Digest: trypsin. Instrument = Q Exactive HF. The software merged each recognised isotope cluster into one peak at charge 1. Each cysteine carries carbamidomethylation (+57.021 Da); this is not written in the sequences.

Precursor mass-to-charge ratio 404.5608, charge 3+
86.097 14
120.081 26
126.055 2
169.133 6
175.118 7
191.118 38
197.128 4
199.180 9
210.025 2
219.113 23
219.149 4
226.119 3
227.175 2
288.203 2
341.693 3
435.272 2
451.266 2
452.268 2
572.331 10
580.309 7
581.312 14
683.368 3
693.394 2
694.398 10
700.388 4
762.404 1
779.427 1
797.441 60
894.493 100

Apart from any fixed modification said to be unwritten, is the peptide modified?
Modifications to report: none.

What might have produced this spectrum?
1. AFVPPQHFIR (99%)

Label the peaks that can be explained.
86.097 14 immonium L/I
120.081 26 immonium F
126.055 2 none
169.133 6 VP-CO internal
175.118 7 y1+
191.118 38 a2+
197.128 4 VP internal
199.180 9 none
210.025 2 none
219.113 23 b2+
219.149 4 none
226.119 3 PQ internal
227.175 2 none
288.203 2 y2+
341.693 3 none
435.272 2 y3+
451.266 2 none
452.268 2 none
572.331 10 y4+
580.309 7 none
581.312 14 none
683.368 3 y5-NH3+
693.394 2 none
694.398 10 none
700.388 4 y5+
762.404 1 none
779.427 1 none
797.441 60 y6+
894.493 100 y7+

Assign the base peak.
m/z: 894.493 | Ion: y7+ | Description: the last 7 residues (PPQHFIR), charge 1+

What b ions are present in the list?
b2.